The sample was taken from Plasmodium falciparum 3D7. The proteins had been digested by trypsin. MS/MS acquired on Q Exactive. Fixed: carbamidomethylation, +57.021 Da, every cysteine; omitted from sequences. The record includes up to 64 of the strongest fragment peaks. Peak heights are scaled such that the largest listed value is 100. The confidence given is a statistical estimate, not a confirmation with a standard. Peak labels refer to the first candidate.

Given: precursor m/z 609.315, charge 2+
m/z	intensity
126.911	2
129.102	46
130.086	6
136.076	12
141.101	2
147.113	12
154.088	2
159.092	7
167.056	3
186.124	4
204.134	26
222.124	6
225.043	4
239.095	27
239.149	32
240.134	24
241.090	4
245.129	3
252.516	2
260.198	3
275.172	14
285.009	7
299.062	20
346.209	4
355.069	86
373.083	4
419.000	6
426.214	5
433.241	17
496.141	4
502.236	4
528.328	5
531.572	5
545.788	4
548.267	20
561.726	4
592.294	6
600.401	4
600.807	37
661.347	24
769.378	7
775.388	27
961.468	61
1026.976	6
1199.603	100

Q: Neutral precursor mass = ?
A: Taking the proton mass 1.00728 off the m/z and then multiplying by 2 gives 1216.615 Da.

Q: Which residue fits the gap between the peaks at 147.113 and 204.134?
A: With a residue mass of 57.021, glycine (G) matches the gap of 57.021.

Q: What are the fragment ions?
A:
  147.11 y1+ +K
  204.13 y2+ +G
  275.17 y3+ +A
  346.21 y4+ +A
  433.24 y5+ +S
  548.27 y6+ +D
  661.35 y7+ +L
  775.39 y8+ +N
  961.47 y9+ +W
  129.10 y1-H2O+
  130.09 y1-NH3+
  186.12 y2-H2O+
  239.15 b2-H2O+
  240.13 b2-NH3+
  426.21 b3-NH3+
  600.81 precursor-NH3++
  159.09 immonium W

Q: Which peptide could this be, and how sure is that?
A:
* QKWNLDSAAGK	99%

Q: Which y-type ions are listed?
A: y1, y2, y3, y4, y5, y6, y7, y8 and y9.

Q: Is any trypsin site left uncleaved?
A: n = 1; after K2.

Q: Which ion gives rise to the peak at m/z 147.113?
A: The peak at m/z 147.113 comes from y1+, that is, the last residue (K), charge 1+.